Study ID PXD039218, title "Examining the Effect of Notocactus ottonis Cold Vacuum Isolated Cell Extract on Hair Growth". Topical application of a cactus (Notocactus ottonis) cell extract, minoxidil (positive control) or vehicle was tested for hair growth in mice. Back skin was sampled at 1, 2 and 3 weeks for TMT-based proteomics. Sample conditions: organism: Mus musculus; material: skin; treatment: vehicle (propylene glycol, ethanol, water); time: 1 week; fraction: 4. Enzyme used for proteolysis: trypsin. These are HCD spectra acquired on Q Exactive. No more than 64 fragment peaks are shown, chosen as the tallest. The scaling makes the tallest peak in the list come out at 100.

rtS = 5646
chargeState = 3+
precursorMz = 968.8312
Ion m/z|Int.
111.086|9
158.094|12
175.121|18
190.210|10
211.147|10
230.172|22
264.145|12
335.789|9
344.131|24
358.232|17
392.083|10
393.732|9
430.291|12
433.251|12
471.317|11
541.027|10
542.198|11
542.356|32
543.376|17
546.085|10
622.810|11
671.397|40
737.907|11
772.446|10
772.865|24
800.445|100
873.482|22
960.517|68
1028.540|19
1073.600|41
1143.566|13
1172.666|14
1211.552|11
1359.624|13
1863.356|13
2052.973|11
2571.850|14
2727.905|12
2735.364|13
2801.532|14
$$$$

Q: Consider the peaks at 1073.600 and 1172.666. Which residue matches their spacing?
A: The match is valine (V): gap 99.066, residue mass 99.068.

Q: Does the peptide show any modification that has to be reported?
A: Yes. The peptide carries the following: a TMT 6/10/11-plex tag on the N-terminus.

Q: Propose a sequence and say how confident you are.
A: [+229.1629]-QLAEEPMDTDQGSTVLSAIQSEVAR
Reliability: 0.99

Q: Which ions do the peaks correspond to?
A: 175.121 -> y1, 873.482 -> y8, 960.517 -> y9, 1073.600 -> y10, 1172.666 -> y11, 358.232 -> b1, 471.317 -> b2, 542.356 -> b3, 671.397 -> b4, 800.445 -> b5, 1028.540 -> b7, 1143.566 -> b8, 1359.624 -> b10, 158.094 -> y1-NH3, 772.446 -> a5, 344.131 -> PMD internal, 230.172 -> cleaved tag

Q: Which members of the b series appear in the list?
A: b1, b2, b3, b4, b5, b7, b8 and b10.

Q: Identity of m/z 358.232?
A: For m/z 358.232, the assignment is b1: the first residue (Q), charge 1+.

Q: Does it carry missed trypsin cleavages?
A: Missed cleavages: none.

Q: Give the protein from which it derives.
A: Isoform 2 of Ubiquitin carboxyl-terminal hydrolase isozyme L5 (Uchl5, Q9WUP7-2, Mus musculus), residues 241 to 265.